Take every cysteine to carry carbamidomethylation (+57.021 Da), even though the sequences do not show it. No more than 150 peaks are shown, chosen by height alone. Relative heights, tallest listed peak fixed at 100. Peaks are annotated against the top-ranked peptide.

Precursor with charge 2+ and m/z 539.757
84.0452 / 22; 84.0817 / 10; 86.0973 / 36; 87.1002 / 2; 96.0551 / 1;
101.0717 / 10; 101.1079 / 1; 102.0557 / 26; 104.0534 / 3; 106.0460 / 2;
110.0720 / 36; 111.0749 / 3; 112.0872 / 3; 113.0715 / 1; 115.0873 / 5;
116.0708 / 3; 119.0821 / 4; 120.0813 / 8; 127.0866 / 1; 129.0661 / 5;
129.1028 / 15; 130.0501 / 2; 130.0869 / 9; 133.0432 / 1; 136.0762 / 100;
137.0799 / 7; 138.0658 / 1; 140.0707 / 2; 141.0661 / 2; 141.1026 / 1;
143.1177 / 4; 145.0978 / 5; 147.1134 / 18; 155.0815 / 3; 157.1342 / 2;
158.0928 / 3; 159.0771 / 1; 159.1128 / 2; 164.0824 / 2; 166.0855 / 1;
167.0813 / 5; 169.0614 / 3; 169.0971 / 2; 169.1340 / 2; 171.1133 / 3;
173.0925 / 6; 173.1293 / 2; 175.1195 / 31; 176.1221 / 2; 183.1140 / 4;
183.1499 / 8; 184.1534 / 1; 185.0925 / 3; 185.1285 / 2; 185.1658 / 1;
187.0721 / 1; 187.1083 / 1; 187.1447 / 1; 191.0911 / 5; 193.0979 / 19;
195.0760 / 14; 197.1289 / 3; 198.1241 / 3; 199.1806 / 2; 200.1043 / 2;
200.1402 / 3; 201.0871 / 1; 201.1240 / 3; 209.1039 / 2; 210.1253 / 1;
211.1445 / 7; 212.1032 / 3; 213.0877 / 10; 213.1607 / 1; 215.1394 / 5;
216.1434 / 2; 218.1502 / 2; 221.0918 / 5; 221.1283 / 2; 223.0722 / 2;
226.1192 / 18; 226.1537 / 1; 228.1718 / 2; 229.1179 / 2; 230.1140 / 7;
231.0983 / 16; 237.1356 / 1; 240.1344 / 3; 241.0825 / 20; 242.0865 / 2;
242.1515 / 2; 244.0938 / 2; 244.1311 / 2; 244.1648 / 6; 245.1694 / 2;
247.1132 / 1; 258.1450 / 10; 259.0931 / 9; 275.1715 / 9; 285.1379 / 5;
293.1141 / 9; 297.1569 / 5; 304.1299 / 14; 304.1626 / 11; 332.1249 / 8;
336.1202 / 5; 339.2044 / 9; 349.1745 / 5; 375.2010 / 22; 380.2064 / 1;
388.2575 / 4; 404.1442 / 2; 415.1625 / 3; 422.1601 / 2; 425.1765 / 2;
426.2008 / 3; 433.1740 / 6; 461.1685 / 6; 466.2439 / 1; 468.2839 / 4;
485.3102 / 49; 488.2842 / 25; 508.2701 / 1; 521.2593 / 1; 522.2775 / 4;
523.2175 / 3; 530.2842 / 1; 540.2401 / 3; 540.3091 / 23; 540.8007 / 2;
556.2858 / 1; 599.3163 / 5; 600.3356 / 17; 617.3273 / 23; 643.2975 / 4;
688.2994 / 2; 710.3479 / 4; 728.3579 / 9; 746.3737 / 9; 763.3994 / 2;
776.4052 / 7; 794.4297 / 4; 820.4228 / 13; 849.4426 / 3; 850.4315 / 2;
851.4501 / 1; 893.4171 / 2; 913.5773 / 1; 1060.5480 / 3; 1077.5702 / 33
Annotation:
| m/z | ion |
|---|---|
| 147.11 | y1 |
| 275.17 | y2 |
| 388.26 | y3 |
| 485.31 | y4 |
| 600.34 | y5 |
| 763.40 | y6 |
| 820.42 | y7 |
| 259.09 | b2 |
| 129.10 | y1-H2O |
| 130.09 | y1-NH3 |
| 258.15 | y2-NH3 |
| 468.28 | y4-NH3 |
| 746.37 | y6-NH3 |
| 241.08 | b2-H2O |
| 461.17 | b4-H2O |
| 102.06 | a1 |
| 231.10 | a2 |
| 336.12 | internal-GYD |
| 339.20 | internal-PLQ |
| 433.17 | internal-GYDP |
| 84.05 | immonium E-H2O |
| 84.08 | immonium K-NH3 |
| 86.10 | immonium L/I |
| 101.07 | immonium Q |
| 101.11 | immonium K |
| 136.08 | immonium Y |
| 87.10 | immonium L/I isotope |
| 137.08 | immonium Y isotope |
| 242.09 | b2-H2O isotope |
Putative peptide: EEGYDPLQK - 99%
Mods: none; Matched intensity: 43%; Bond coverage: 7 of 8; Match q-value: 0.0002; Source protein: Methionine synthase (metH, A0ABY3Z9Q1); Protein positions: 615-623; Organism: Streptomyces rimosus

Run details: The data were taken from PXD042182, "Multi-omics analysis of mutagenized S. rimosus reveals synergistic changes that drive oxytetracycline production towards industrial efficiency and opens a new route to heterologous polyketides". Organism: Streptomyces rimosus subsp. rimosus. Peptides were generated by digestion with trypsin. Instrument | Q Exactive HF. Processing: isotope clusters collapsed and converted to charge 1; other peaks left as measured.